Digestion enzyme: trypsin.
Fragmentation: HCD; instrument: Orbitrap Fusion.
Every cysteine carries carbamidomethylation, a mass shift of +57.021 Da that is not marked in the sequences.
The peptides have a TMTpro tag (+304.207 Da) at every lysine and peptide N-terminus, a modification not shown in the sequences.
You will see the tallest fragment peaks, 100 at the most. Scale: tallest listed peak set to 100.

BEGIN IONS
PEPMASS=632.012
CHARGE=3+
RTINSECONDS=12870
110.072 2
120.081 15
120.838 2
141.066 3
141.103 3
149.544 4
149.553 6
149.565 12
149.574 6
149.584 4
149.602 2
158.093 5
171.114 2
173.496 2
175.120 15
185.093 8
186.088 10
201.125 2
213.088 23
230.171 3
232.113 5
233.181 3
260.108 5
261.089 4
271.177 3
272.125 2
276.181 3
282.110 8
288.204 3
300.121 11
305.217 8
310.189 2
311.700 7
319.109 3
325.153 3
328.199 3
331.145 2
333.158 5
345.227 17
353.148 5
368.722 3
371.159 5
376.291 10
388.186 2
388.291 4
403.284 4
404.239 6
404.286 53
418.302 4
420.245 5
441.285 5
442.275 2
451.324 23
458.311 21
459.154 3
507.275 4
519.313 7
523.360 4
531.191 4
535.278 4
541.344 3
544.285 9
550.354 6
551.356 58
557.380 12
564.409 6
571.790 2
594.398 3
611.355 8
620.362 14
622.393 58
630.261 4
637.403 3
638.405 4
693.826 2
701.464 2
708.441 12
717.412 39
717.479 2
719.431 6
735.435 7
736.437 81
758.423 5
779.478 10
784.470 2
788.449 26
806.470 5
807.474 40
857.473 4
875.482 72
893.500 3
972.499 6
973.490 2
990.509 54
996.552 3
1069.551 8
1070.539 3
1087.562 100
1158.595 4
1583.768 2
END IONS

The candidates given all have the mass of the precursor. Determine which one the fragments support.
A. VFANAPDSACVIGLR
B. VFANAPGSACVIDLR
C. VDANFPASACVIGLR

A, sequence VFANAPDSACVIGLR.

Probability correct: 99%
Ion assignments: 175.12 = y1+, 288.20 = y2+, 345.23 = y3+, 458.31 = y4+, 557.38 = y5+, 717.41 = y6+, 788.45 = y7+, 875.48 = y8+, 990.51 = y9+, 1087.56 = y10+, 544.29 = y10++, 1158.60 = y11+, 404.29 = b1+, 551.36 = b2+, 622.39 = b3+, 736.44 = b4+, 807.47 = b5+, 158.09 = y1-NH3+, 271.18 = y2-NH3+, 328.20 = y3-NH3+, 441.29 = y4-NH3+, 857.47 = y8-H2O+, 972.50 = y9-H2O+, 973.49 = y9-NH3+, 1069.55 = y10-H2O+, 1070.54 = y10-NH3+, 535.28 = y10-H2O++, 376.29 = a1+, 523.36 = a2+, 594.40 = a3+, 708.44 = a4+, 779.48 = a5+, 171.11 = internal-IG, 185.09 = internal-PD-CO, 186.09 = internal-AN, 213.09 = internal-PD, 232.11 = internal-CV-CO, 260.11 = internal-CV, 282.11 = internal-PDS-H2O, 300.12 = internal-PDS, 319.11 = internal-SAC, 331.15 = internal-ACV, 333.16 = internal-FAN, 371.16 = internal-APDS, 531.19 = internal-PDSAC, 630.26 = internal-PDSACV, 120.08 = imm. F, 305.22 = intact tag